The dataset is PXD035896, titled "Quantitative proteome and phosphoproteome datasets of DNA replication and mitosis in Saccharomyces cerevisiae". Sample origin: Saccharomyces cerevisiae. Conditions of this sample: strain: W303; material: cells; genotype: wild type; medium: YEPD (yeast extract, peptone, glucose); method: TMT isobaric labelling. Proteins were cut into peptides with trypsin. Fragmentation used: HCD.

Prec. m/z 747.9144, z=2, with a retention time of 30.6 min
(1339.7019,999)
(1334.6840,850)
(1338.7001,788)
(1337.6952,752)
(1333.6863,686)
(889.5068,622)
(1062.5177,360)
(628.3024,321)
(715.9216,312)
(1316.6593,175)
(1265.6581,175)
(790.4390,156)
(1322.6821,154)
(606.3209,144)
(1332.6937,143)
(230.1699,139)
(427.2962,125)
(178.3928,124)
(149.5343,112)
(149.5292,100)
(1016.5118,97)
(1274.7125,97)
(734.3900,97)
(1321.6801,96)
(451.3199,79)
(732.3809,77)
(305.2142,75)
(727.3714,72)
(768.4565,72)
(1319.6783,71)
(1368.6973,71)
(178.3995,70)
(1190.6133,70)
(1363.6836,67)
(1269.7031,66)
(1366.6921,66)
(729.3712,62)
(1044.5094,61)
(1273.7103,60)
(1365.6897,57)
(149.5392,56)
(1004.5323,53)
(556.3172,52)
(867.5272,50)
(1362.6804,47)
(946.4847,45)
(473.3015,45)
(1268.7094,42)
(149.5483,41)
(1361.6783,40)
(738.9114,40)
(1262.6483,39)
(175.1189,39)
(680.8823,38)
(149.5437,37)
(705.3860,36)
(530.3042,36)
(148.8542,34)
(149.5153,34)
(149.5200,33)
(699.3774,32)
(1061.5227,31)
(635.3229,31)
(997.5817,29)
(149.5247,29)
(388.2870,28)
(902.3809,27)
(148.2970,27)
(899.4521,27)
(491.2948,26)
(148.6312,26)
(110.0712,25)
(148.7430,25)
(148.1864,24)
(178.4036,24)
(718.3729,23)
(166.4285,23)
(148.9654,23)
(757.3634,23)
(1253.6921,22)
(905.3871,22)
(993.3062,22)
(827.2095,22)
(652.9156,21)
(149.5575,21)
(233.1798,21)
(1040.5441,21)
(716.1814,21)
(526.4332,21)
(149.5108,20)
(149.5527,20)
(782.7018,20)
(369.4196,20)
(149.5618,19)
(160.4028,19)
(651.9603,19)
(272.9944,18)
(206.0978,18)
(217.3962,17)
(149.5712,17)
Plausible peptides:
  [TMTpro]-WDVPGYK[TMTpro] with a sodium ion in place of a proton (+21.982 Da) (unlocalised), probability 0.30
  anything else, probability 0.70
Assigned peaks:
* 305.2142 = whole tag
* 451.3199 = y1
* 491.2948 = b1
* 628.3024 = b2
* 699.3774 = a3
* 727.3714 = b3
* 738.9114 = precursor-H2O++
* 768.4565 = y4
* 867.5272 = y5
* 1004.5323 = y6
* 1016.5118 = a6
* 1044.5094 = b6